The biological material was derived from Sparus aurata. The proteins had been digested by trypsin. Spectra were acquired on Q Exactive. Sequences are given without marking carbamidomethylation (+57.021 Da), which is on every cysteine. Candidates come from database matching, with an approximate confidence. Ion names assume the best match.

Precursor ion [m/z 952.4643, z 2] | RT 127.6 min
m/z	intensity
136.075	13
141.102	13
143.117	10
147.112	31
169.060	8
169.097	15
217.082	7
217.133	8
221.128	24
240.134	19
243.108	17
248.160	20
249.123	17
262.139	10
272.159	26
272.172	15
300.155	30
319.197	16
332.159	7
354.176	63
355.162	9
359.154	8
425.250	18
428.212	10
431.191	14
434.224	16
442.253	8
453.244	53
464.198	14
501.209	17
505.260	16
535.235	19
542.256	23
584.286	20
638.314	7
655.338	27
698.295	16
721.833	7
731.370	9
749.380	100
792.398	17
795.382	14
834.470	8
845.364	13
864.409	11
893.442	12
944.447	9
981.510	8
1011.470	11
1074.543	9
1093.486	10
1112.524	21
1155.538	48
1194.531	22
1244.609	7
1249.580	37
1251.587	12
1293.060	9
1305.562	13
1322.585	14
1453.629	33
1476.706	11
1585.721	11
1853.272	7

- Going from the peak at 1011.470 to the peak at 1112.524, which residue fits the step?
  The interval measures 101.054 and matches threonine (T), residue mass 101.048.

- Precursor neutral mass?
  M = (m/z − 1.00728) × 2 = 1902.914 Da.

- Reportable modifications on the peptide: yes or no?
  Yes. Mods: acetylation on the N-terminus.

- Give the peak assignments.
  147.112 [y1 +K], 248.160 [y2 +T], 319.197 [y3 +A], 434.224 [y4 +D], 505.260 [y5 +A], 749.380 [y7 +PF], 864.409 [y8 +D], 1011.470 [y9 +F], 1112.524 [y10 +T], 1249.580 [y11 +H], 1476.706 [y13 +NL], 300.155 [b3 +(ac)-SGI], 428.212 [b4 +Q], 542.256 [b5 +N], 655.338 [b6 +L], 792.398 [b7 +H], 893.442 [b8 +T], 1155.538 [b10 +FD], 1585.721 [b14], 731.370 [y7-H2O], 169.060 [b2-H2O], 638.314 [b6-NH3], 272.159 [a3], 221.128 [TF-CO internal], 243.108 [QN internal], 249.123 [TF internal], 359.154 [ADAT internal], 431.191 [DPFA internal], 501.209 [HTFD internal]

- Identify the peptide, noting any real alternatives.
  (ac)-SGIQNLHTFDPFADATK
ID confidence: 0.99

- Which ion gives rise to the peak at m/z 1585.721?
  Identity of m/z 1585.721: b14 - the first 14 residues (SGIQNLHTFDPFAD), charge 1+.

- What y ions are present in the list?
  y1, y2, y3, y4, y5, y7, y8, y9, y10, y11 and y13.

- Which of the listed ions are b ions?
  b3, b4, b5, b6, b7, b8, b10 and b14.

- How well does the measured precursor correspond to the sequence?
  From the calculated m/z, 952.4629, an error of +1.5 ppm follows.